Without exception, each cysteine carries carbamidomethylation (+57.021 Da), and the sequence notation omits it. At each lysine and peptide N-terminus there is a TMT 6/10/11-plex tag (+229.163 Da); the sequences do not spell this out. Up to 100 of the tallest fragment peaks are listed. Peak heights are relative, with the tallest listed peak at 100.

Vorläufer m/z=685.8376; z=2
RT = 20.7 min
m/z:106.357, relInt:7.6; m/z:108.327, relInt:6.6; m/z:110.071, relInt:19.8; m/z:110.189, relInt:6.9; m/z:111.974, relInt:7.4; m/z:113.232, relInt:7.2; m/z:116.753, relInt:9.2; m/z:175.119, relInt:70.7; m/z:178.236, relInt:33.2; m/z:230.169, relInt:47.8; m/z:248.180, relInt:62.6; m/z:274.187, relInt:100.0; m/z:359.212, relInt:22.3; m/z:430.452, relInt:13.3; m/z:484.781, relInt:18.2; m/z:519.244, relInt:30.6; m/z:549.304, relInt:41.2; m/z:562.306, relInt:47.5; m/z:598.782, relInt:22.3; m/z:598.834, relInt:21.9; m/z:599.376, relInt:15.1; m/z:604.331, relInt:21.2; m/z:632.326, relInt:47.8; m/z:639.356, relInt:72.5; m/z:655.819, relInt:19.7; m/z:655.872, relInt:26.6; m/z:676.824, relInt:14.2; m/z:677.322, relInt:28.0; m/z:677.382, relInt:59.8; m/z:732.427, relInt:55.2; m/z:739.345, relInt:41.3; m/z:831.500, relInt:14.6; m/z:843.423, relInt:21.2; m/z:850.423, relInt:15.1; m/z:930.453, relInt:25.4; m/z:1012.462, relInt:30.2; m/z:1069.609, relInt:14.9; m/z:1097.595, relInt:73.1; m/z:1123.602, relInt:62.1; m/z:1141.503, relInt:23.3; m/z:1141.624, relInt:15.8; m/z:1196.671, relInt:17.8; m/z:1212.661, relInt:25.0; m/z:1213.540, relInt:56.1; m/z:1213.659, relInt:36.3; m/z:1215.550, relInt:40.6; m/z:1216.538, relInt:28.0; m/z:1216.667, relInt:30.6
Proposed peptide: ECIPNSHER
Confidence: 99%
Could also be: n/a
Mass error: -0.4 ppm; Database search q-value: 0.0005; Source protein: Serotransferrin (TF, A0ABI7XZV6); Location: 534-542; Precursor neutral mass: 1369.661 Da
Labelled peaks: 175.119 y1, 739.345 y6, 1012.462 y8, 359.212 b1, 519.244 b2, 632.326 b3, 843.423 b5, 930.453 b6, 598.782 b8++, 604.331 a3, 677.322 prec-NH3++, 110.071 immonium H, 230.169 cleaved tag

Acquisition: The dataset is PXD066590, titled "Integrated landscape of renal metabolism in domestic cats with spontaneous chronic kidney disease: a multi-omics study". Sample organism: Felis catus. The sample: material: kidney cortex. The sample was digested using trypsin. Acquisition instrument: Orbitrap Fusion Lumos.